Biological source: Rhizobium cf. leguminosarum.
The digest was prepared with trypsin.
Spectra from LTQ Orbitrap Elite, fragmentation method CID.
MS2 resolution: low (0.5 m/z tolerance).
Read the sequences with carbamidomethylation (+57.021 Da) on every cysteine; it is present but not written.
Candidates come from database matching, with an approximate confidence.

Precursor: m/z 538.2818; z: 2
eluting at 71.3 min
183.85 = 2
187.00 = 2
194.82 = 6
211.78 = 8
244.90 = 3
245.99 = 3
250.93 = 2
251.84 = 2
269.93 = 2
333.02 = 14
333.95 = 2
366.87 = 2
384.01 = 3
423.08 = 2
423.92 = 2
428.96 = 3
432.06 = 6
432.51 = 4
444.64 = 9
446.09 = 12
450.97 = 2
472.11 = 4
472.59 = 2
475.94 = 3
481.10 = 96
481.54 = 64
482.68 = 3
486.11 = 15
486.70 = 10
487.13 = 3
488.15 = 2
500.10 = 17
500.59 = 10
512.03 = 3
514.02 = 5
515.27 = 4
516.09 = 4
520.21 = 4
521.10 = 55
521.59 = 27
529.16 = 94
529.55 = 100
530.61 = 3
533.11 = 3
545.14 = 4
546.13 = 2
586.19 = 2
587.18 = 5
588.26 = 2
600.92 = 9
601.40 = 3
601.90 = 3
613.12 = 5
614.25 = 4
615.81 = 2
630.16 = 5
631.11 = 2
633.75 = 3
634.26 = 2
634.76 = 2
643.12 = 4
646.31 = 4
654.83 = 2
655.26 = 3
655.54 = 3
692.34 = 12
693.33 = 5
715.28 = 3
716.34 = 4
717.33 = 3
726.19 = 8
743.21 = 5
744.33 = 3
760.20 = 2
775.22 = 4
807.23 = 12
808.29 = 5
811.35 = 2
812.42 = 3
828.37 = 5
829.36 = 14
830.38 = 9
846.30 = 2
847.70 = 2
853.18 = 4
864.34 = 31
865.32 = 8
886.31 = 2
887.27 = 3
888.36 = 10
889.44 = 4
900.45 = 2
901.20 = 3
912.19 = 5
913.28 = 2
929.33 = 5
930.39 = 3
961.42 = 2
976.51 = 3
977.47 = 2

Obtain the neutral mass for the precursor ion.
By the relation M = (m/z − 1.00728) × 2, M is 1074.549 Da.

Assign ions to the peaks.
| m/z | ion |
|---|---|
| 333.02 | y2 +WK |
| 446.09 | y3 +L |
| 545.14 | y4 +V |
| 692.34 | y5 +F |
| 807.23 | y6 +D |
| 864.34 | y7 +G |
| 961.42 | y8 +P |
| 481.10 | y8^2 |
| 384.01 | b4 |
| 630.16 | b6 +FV |
| 743.21 | b7 +L |
| 929.33 | b8 +W |
| 846.30 | y7-H2O |
| 250.93 | b3-H2O |
| 514.02 | b5-NH3 |
| 613.12 | b6-NH3 |
| 726.19 | b7-NH3 |
| 529.55 | prec-H2O^2 |
| 631.11 | b6 isotope |
| 693.33 | y5 isotope |
| 744.33 | b7 isotope |
| 808.29 | y6 isotope |
| 865.32 | y7 isotope |
| 930.39 | b8 isotope |

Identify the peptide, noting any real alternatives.
NPGDFVLWK
Match confidence: 0.99
Close rivals: none